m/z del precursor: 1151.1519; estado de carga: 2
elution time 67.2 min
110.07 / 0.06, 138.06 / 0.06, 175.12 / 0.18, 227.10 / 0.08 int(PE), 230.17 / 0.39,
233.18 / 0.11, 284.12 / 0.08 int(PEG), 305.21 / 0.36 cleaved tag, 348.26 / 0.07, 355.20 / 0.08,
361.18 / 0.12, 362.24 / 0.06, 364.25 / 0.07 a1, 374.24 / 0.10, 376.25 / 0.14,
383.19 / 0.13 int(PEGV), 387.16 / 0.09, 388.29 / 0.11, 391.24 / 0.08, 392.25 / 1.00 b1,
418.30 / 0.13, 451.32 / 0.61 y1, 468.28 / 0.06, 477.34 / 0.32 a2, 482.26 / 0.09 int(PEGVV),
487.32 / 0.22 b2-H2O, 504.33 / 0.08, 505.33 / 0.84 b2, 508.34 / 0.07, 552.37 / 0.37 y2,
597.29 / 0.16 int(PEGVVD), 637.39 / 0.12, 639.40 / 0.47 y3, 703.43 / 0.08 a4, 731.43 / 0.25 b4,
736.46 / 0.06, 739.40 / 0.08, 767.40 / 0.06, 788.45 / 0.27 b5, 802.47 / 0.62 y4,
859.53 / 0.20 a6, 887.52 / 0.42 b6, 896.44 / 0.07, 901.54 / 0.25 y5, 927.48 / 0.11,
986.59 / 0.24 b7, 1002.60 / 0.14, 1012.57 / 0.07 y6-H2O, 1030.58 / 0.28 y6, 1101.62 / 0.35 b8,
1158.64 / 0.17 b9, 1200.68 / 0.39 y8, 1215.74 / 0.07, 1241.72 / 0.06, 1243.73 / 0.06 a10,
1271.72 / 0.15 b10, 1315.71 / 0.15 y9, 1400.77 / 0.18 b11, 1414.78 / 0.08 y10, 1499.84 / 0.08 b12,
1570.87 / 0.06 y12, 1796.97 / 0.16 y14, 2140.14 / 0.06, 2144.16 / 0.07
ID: [TMTpro]-SLPEGVVDGIEVYSTK[TMTpro] (almost certain, 99%)
Mods: a TMTpro tag on the N-terminus and a TMTpro tag on K16
Chemical formula: C91[13C]14H171N19[15N]4O33
Calculated monoisotopic mass: 2300.2761 Da
Error: +5.7 ppm
Share of listed intensity explained: 76%
Cleavages seen: 14 of 15
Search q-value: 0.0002
Source protein: Inter-alpha-trypsin inhibitor heavy chain H3 (Itih3, Q61704)
Neutral mass: 2300.289 Da

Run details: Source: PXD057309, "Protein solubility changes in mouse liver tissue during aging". The sample was sourced from Mus musculus. The study examines how protein solubility changes in mouse liver with age, profiling soluble and insoluble (insolubilome) protein fractions. Liver tissue fractions from mice of different ages were TMT 18-plex labelled, pooled and fractionated, so each run holds all conditions. Sample conditions: run type: fraction series; material: liver; fraction: 40. Proteins were subjected to digestion with trypsin. The spectra come from Orbitrap Exploris 480, and fragmentation was by HCD.